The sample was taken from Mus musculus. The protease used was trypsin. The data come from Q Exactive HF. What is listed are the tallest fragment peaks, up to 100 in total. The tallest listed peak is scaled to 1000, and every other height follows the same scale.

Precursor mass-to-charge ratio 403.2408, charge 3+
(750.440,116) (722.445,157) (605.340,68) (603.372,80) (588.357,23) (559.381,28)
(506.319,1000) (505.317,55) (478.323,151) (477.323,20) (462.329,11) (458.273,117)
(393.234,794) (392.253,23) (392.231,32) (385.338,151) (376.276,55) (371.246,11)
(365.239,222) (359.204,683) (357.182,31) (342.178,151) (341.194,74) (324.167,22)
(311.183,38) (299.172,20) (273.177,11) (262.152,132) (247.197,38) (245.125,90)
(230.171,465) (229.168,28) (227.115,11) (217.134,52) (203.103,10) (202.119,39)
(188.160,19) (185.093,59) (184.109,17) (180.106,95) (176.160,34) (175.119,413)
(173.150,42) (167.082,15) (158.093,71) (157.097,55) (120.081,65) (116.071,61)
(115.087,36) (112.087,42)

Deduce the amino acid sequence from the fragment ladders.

Precursor neutral mass is 1206.701 Da (m/z 403.2408, charge state 3+).

Take water plus a proton (19.018) as the start and read the y series from the C-terminus:
y1 175.119: +156.101 = R
y2 262.152: +87.033 = S
y3 359.204: +97.052 = P
y4 458.273: +99.069 = V
y5 605.340: +147.067 = F
Going from the last y ion to the whole peptide (MH+): 602.37 = an unassigned stretch

b ions read from the N-terminal end; the starting point is a proton (1.007):
b1 393.234: +392.227 = Y with the terminal +229.16
b2 506.319: +113.085 = L/I
b3 603.372: +97.053 = P
b4 750.440: +147.068 = F

Assigned peptide [+229.1629]-YLPFVPSR, theoretical mass 1206.696 Da. The mass differences alone cannot distinguish L from I.

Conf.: 0.99
What each peak is:
y1 175.119
y2 262.152
y3 359.204
y3++ 180.106
y4 458.273
y5 605.340
b1 393.234
b2 506.319
b3 603.372
b4 750.440
y1-NH3 158.093
y2-NH3 245.125
y3-H2O 341.194
y3-NH3 342.178
a1 365.239
a2 478.323
a4 722.445
internal-PS-CO 157.097
internal-PS-H2O 167.082
internal-PS 185.093
immonium R-NH3 112.087
immonium F 120.081
cleaved tag 230.171